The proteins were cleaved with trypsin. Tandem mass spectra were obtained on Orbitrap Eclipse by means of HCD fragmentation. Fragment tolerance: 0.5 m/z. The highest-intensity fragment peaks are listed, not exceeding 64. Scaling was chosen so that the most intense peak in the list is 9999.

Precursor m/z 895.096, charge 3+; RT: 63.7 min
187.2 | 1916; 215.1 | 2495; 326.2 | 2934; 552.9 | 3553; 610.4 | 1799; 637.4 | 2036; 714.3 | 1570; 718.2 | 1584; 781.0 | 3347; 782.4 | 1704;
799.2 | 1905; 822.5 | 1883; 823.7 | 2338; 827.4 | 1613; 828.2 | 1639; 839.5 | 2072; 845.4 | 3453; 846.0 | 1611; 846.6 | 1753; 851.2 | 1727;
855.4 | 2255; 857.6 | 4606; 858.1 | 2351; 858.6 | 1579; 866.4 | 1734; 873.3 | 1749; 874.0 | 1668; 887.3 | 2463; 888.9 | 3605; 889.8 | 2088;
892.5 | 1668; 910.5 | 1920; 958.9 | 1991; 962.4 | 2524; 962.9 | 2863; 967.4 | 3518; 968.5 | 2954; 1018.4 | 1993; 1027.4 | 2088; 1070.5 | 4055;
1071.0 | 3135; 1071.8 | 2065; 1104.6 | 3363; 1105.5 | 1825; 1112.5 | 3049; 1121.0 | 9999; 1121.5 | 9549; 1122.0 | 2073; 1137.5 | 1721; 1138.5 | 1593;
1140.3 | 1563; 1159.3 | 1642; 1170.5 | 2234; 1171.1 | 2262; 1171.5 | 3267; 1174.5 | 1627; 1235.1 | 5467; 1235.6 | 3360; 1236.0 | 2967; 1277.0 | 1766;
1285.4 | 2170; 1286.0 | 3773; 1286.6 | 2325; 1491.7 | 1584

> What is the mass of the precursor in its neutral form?
2682.266 Da = 3 × (m/z − 1.00728).

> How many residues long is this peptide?
Number of residues: 24.

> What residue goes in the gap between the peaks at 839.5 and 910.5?
Spacing 71.0 -> alanine (A), residue mass 71.0.

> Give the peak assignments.
187.2 a2
215.1 b2
326.2 b3-H2O
552.9 y10^2+
610.4 y11^2+
637.4 y5
714.3 y19^3+
781.0 y21^3+
782.4 y14^2+
822.5 y7-NH3
839.5 y7
857.6 y23^3+
887.3 b16^2+
892.5 y8-H2O
910.5 y8
962.9 y17^2+
967.4 y9
1027.4 y18^2+
1070.5 y19^2+
1104.6 y10
1105.5 y10 isotope
1121.0 y20^2+
1170.5 y21^2+
1235.1 y22^2+
1286.0 y23^2+

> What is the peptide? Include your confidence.
ITEVTSEGFRGTWDHGASDVSLYR
Assignment confidence: 0.99

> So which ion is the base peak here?
At m/z 1121.0 the ion is y20^2+, which denotes the last 20 residues (TSEGFRGTWDHGASDVSLYR), charge 2+.